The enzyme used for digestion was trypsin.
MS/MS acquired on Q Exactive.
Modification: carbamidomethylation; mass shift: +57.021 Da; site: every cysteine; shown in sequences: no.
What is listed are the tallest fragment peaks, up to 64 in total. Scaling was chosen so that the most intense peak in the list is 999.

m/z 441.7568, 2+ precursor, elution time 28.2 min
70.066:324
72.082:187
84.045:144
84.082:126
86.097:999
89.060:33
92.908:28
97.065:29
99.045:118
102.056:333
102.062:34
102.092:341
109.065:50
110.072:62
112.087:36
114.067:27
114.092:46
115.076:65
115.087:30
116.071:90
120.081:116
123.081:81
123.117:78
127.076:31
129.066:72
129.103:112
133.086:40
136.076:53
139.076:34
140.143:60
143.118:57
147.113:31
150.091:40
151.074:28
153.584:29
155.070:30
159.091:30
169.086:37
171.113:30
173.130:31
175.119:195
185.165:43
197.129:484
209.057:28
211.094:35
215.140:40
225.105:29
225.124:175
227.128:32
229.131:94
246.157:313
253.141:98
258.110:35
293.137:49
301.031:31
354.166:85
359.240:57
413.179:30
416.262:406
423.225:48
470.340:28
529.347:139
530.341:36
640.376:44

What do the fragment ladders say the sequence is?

Precursor neutral mass is 881.499 Da (m/z 441.7568, charge state 2+).

y ladder, starting at 19.018 for water plus a proton, read from the C-terminus:
y1 175.119: +156.101 = R
y2 246.157: +71.038 = A
y3 359.240: +113.083 = L/I
y4 416.262: +57.022 = G
y5 529.347: +113.085 = L/I
Whole peptide (MH+) minus the last y ion: 353.16 = residues not identified by this step

b ions: N-terminus first, starting mass one proton (1.007):
b 225.124: +224.117 = residues not identified by this step
b 354.166: +129.042 = E

That gives [224.117]ELGLAR; these steps do not settle the rest. L stands for leucine or isoleucine, which have the same mass.

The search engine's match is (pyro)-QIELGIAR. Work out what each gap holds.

224.117 Da is (pyro)-QI, whose residues add up to 224.116.
Calculated mass 881.497 Da; observed 881.499 Da.

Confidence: very strong
Marked peaks: 84.045 -> a1 | 86.097 -> imm L/I | 102.056 -> imm E | 112.087 -> imm R-NH3 | 143.118 -> int(LG-CO) | 171.113 -> int(LG) | 175.119 -> y1 | 197.129 -> a2 | 225.124 -> b2 | 229.131 -> y2-NH3 | 246.157 -> y2 | 354.166 -> b3 | 359.240 -> y3 | 416.262 -> y4 | 529.347 -> y5 | 640.376 -> y6-H2O